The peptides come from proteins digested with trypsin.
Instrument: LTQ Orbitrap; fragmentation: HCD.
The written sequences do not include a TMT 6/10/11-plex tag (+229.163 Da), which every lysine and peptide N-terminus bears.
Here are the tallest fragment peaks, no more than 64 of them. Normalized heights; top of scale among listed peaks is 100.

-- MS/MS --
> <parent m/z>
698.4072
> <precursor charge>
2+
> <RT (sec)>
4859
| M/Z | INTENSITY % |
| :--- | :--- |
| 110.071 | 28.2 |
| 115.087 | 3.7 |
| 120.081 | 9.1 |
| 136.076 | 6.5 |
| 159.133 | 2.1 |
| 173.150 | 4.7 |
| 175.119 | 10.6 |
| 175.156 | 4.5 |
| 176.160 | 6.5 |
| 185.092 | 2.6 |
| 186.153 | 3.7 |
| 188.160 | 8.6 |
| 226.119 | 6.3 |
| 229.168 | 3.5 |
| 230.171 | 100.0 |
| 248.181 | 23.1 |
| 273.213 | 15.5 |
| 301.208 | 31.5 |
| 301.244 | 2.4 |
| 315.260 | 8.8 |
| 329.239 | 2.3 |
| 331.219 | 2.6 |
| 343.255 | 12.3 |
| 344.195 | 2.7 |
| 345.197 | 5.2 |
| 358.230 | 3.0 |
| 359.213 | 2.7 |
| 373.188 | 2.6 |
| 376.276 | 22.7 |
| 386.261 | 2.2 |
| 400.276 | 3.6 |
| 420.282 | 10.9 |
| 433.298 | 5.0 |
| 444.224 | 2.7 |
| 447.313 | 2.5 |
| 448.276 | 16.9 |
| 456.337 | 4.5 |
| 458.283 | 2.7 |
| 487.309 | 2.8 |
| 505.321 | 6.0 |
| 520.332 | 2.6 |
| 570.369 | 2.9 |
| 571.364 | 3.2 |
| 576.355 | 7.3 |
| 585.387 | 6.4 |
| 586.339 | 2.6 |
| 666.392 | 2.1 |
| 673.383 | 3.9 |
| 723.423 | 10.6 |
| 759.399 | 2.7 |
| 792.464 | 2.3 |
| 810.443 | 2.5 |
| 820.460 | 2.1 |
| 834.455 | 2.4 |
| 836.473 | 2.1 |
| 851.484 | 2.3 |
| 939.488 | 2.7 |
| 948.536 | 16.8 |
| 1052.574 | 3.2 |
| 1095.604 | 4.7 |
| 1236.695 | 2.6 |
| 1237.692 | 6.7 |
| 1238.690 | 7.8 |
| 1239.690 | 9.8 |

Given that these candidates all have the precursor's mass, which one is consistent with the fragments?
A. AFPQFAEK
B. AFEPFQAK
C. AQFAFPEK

The answer is A, AFPQFAEK. Count the b and y ions that match: 11 for A, 6 for B and 4 for C.

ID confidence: 99%
Fragment annotation: cleaved tag = 230.171; b1 = 301.208; y1 = 376.276; b2 = 448.276; y6 = 948.536; a1 = 273.213; a2 = 420.282; y4 = 723.423; F immonium = 120.081; y3 = 576.355; y2 = 505.321; y7 = 1095.604; b4 = 673.383; y2-H2O = 487.309; internal PQFA = 444.224; internal FPQ = 373.188; y5-NH3 = 834.455; a5 = 792.464; y5 = 851.484; b5 = 820.460